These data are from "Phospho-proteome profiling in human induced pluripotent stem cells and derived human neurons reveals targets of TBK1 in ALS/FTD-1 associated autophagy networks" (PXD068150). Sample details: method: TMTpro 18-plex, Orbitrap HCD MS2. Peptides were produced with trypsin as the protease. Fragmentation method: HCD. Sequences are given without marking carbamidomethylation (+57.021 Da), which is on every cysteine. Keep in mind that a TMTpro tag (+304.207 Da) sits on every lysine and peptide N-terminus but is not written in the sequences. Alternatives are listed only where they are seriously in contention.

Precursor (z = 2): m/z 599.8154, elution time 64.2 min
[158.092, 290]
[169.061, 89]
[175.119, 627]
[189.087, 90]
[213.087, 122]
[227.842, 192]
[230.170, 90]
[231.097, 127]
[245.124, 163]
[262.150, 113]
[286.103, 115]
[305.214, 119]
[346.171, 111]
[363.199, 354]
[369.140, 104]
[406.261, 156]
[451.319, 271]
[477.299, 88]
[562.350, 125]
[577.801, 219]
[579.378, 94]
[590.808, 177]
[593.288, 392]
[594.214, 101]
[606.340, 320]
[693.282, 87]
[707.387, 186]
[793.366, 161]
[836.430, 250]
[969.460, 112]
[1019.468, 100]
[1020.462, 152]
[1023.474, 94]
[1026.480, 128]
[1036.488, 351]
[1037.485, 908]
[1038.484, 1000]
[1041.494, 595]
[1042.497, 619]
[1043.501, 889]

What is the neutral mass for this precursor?
Neutral mass: 1197.616 Da; formula: (m/z − 1.00728) × 2.

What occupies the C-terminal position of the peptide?
Arginine (R).

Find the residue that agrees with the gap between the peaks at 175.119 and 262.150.
The spacing of 87.031 matches serine (S), whose residue mass is 87.032.

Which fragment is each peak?
y1 = 175.119, y2 = 262.150, y3 = 363.199, y5 = 593.288, y7 = 793.366, b1 = 406.261, b2 = 477.299, b3 = 606.340, b4 = 707.387, b5 = 836.430, y1-NH3 = 158.092, y2-NH3 = 245.124, y3-NH3 = 346.171, p-H2O++ = 590.808, cleaved tag = 305.214

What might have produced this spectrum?
TAETETSR
Confidence in the match: 99%